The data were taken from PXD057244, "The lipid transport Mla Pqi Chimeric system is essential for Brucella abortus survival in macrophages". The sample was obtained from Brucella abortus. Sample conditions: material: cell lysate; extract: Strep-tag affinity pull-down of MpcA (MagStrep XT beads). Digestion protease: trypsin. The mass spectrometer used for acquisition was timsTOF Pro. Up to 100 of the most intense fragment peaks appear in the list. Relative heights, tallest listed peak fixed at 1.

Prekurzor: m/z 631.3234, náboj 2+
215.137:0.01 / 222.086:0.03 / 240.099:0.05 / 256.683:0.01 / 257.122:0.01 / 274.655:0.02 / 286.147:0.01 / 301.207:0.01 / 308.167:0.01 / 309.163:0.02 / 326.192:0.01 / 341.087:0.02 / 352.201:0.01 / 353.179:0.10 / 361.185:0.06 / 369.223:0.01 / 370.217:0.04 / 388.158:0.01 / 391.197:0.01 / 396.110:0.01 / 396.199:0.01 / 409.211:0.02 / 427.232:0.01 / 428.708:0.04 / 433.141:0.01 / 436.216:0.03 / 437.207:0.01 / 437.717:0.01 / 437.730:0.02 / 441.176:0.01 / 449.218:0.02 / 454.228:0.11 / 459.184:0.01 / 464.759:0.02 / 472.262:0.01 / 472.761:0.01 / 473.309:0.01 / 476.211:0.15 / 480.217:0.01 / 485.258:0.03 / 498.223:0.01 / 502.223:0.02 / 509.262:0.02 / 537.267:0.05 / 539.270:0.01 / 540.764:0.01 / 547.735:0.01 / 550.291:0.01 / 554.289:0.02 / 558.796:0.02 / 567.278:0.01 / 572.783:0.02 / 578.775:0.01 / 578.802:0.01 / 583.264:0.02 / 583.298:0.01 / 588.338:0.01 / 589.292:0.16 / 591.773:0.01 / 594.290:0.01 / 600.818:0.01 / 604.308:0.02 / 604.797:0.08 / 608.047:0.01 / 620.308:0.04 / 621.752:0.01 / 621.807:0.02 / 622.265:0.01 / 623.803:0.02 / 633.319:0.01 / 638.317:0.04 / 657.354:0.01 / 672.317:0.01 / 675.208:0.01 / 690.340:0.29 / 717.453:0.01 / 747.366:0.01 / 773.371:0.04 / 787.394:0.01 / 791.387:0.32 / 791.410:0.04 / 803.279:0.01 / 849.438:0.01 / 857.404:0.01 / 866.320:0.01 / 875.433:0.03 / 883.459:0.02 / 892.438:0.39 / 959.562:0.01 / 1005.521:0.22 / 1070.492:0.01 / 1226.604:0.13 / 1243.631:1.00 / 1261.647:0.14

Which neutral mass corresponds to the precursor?
From (m/z − 1.00728) × 2 we get 1260.632 Da.

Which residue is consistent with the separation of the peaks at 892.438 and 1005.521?
The peaks are 113.083 apart, matching leucine or isoleucine (L/I) with residue mass 113.084.

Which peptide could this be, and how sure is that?
QQLTTTLDADR (prob. 0.99)

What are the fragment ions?
215.137 int. LT, 240.099 b2-17, 257.122 b2, 286.147 y5-18^2, 352.201 b3-18, 353.179 b3-17, 361.185 y3, 396.199 y7^2, 437.717 y8-18^2, 454.228 b4-17, 459.184 y4-17, 476.211 y4, 554.289 b5-18, 589.292 y5, 690.340 y6, 773.371 y7-18, 791.387 y7, 883.459 b8-18, 892.438 y8, 1005.521 y9, 1070.492 b10-17

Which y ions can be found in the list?
y3, y4, y5, y6, y7, y8 and y9.

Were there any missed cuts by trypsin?
There are none.